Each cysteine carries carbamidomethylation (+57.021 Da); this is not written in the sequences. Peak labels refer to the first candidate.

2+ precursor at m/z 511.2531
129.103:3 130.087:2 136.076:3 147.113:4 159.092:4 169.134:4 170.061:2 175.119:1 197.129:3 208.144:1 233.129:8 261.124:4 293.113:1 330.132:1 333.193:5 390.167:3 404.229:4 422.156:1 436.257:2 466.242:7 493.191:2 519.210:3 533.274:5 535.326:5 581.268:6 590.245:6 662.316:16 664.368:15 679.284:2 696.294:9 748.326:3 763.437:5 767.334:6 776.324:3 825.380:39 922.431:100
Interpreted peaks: 129.103 (y1-H2O+), 130.087 (y1-NH3+), 136.076 (Imm-Y), 147.113 (y1+), 159.092 (Imm-W), 169.134 (a2+), 197.129 (b2+), 233.129 (internal PY-CO), 261.124 (internal PY), 293.113 (internal YE), 330.132 (internal EEA), 333.193 (y2+), 390.167 (internal PYE), 404.229 (y3+), 422.156 (internal YEE), 493.191 (internal YEEA), 519.210 (internal PYEE), 533.274 (y4+), 590.245 (internal PYEEA), 662.316 (y5+), 776.324 (internal PYEEAW), 825.380 (y6+), 922.431 (y7+)
Match: VPYEEAWK, probability 99%
Mods: none
Error: +0.0 ppm
Cleavages seen: 7 of 7
Neutral mass: 1020.492 Da

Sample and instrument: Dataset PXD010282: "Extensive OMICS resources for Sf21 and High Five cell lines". Species in the dataset: Spodoptera frugiperda and Trichoplusia ni. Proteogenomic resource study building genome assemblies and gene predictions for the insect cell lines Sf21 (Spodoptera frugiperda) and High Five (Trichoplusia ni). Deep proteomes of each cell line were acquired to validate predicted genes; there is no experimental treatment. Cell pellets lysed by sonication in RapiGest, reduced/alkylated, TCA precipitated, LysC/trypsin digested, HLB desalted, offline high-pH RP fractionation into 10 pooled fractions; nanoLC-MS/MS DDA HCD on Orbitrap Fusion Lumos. Sample conditions: strain: High Five; material: cells; extract: tryptic peptides, high pH reversed-phase prefractionated; method: MaxQuant Andromeda peak list, HCD FTMS. Protease for the digest: trypsin. Fragments with a clear isotope pattern were recalculated as singly charged ions.